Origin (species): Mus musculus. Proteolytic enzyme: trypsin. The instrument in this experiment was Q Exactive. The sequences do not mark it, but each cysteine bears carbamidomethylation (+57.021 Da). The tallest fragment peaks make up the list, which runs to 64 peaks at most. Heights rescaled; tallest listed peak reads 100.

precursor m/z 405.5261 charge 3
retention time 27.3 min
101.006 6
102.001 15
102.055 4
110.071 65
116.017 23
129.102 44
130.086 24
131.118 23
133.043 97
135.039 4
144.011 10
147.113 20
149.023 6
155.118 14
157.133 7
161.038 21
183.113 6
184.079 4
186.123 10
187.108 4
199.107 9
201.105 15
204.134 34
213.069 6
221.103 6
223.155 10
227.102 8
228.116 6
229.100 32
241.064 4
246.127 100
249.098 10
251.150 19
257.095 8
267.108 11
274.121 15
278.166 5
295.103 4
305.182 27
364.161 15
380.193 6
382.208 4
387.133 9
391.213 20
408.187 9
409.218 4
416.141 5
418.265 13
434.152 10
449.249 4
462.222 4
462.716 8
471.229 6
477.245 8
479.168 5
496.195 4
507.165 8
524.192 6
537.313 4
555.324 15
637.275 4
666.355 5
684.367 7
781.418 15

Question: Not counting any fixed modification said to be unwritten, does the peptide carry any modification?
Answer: No, nothing to report.

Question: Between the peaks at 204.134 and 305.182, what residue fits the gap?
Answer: gap=101.048; residue=threonine (T); residue mass=101.048

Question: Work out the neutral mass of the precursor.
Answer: The expression (m/z − 1.00728) × 3 evaluates to 1213.556 Da.

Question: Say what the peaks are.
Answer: 147.11 y1 +K; 204.13 y2 +G; 305.18 y3 +T; 418.27 y4 +L; 555.32 y5 +H; 278.17 y5^2; 684.37 y6 +E; 781.42 y7 +P; 391.21 y7^2; 471.23 y8^2 +C; 274.12 b2 +CL; 434.15 b3 +C; 129.10 y1-H2O; 130.09 y1-NH3; 186.12 y2-H2O; 187.11 y2-NH3; 537.31 y5-H2O; 666.36 y6-H2O; 382.21 y7-H2O^2; 462.22 y8-H2O^2; 462.72 y8-NH3^2; 416.14 b3-H2O; 133.04 a1; 246.13 a2; 199.11 int PE-CO; 223.16 int HL-CO; 227.10 int PE; 249.10 int EH-H2O; 251.15 int HL; 267.11 int EH; 364.16 int PEH; 380.19 int EHL; 387.13 int CPE; 409.22 int HLTG; 477.25 int PEHL; 524.19 int CPEH; 102.06 imm E; 110.07 imm H

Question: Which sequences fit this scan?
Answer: {"CLCPEHLTGK": 0.99}

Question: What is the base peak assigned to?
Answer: m/z 246.127 is labelled a2, which refers to the first 2 residues (CL), charge 1+, minus CO.

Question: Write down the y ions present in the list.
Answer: y1, y2, y3, y4, y5, y6, y7 and y8.

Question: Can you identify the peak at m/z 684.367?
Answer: m/z 684.367 is due to y6, that is, the last 6 residues (EHLTGK), charge 1+.

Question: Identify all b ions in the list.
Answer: b2 and b3.